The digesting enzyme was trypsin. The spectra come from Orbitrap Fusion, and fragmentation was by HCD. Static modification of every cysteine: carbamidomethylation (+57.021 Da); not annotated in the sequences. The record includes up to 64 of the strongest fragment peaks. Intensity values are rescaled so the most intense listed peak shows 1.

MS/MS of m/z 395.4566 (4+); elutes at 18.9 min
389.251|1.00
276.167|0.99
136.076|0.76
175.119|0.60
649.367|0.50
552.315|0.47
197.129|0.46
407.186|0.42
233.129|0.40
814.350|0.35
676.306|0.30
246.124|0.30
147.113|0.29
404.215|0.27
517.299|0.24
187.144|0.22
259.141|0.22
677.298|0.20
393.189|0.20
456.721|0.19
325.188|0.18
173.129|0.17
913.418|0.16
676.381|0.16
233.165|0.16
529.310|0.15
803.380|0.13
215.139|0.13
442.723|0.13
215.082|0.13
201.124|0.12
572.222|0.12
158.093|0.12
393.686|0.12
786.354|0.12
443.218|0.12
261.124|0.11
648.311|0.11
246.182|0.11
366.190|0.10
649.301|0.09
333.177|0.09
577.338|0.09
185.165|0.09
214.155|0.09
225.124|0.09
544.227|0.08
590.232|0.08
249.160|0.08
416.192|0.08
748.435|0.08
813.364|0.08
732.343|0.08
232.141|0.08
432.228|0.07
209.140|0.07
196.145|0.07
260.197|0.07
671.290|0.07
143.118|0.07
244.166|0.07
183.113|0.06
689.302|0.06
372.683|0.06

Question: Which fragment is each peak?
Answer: 175.119: y1 | 276.167: y2 | 389.251: y3 | 552.315: y4 | 649.367: y5 | 325.188: y5^2+ | 748.435: y6 | 416.192: b7^2+ | 158.093: y1-NH3 | 259.141: y2-NH3 | 225.124: b2-NH3 | 676.306: b6-H2O | 813.364: b7-H2O | 814.350: b7-NH3 | 407.186: b7-H2O^2+ | 913.418: b8-NH3 | 456.721: b8-H2O^2+ | 214.155: a2 | 187.144: int(IT-CO) | 197.129: int(VP) | 215.139: int(IT) | 233.129: int(PY-CO) | 261.124: int(PY) | 136.076: immonium Y

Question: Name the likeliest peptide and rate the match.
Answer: QLEEGHHVPYITR [0.99]